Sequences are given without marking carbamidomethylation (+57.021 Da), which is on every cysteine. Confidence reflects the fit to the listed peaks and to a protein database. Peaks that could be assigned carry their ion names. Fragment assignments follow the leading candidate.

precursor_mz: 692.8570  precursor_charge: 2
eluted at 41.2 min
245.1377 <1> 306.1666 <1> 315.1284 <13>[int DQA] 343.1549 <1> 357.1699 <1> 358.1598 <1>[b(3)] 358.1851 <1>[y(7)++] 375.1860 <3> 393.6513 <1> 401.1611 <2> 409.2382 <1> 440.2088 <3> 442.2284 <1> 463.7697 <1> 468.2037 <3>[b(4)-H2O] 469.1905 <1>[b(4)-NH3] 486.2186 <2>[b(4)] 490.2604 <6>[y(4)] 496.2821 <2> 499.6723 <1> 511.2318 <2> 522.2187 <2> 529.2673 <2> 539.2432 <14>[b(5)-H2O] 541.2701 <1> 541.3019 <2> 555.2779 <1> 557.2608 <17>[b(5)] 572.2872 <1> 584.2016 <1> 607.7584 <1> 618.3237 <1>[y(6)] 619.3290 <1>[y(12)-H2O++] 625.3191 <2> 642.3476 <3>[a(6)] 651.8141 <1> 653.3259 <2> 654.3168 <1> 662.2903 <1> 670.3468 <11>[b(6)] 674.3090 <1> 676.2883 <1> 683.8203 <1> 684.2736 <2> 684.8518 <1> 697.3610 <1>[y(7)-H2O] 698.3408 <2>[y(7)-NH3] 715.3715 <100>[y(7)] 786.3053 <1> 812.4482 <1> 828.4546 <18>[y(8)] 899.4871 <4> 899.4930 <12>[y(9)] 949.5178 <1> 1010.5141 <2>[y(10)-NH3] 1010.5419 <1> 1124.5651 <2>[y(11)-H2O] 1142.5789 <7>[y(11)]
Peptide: EIDQALPGASVER
Confidence: firm
Modified residues: none
Elemental formula: C58H97N17O22
Theoretical neutral mass: 1383.6994 Da
Mass error: +0.0 ppm
Share of listed intensity explained: 79%
Measured neutral mass: 1383.699 Da

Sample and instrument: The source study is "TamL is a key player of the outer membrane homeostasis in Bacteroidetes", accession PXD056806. The sample under study is from Flavobacterium johnsoniae. Recorded for this sample: medium: CYE medium. The protease here was trypsin. The peptides were measured on timsTOF Pro.